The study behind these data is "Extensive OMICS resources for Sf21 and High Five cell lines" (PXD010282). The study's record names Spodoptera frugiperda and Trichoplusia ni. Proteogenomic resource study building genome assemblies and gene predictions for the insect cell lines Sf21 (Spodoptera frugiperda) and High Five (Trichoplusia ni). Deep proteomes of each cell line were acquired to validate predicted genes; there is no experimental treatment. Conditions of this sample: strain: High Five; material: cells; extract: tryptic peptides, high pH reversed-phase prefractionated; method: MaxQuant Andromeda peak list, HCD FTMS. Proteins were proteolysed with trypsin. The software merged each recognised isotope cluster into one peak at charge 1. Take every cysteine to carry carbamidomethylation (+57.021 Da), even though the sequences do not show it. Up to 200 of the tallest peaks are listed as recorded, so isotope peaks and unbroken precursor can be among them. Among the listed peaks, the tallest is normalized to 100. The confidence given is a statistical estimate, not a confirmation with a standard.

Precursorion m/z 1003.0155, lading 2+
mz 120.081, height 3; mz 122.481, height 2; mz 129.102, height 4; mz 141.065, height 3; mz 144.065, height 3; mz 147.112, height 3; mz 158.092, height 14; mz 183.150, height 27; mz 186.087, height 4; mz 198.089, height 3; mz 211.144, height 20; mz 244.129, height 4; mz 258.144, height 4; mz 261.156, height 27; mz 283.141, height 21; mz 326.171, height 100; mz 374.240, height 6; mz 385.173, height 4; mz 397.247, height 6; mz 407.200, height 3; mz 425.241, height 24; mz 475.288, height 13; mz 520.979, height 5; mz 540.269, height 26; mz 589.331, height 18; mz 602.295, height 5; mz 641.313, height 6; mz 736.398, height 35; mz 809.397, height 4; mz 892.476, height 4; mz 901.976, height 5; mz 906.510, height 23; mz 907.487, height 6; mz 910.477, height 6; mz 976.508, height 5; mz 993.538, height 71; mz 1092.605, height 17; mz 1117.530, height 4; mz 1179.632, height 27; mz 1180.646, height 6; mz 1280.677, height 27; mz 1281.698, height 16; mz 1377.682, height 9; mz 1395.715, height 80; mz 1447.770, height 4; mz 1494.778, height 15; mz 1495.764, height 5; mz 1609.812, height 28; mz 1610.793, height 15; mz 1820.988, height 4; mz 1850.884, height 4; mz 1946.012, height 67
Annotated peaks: 147.112 -> y1 | 261.156 -> y2 | 374.240 -> y3 | 475.288 -> y4 | 589.331 -> y5 | 736.398 -> y6 | 906.510 -> y8 | 993.538 -> y9 | 1092.605 -> y10 | 1179.632 -> y11 | 1280.677 -> y12 | 1395.715 -> y13 | 1494.778 -> y14 | 1609.812 -> y15 | 910.477 -> y17(2+) | 186.087 -> b2 | 283.141 -> b3 | 129.102 -> y1-18 | 244.129 -> y2-17 | 976.508 -> y9-17 | 158.092 -> a2 | 183.150 -> int PL-28 | 211.144 -> int PL | 258.144 -> int SGI | 326.171 -> int PLD | 425.241 -> int PLDV | 540.269 -> int PLDVD | 641.313 -> int PLDVDT | 120.081 -> imm(F)
Hits:
  NAPLDVDTSVSGIFNTINK	very high
PTMs: none
Cleavages seen: 16 of 18
Organism: Trichoplusia ni
Residues the ladder does not order: N1-A2, G12-I13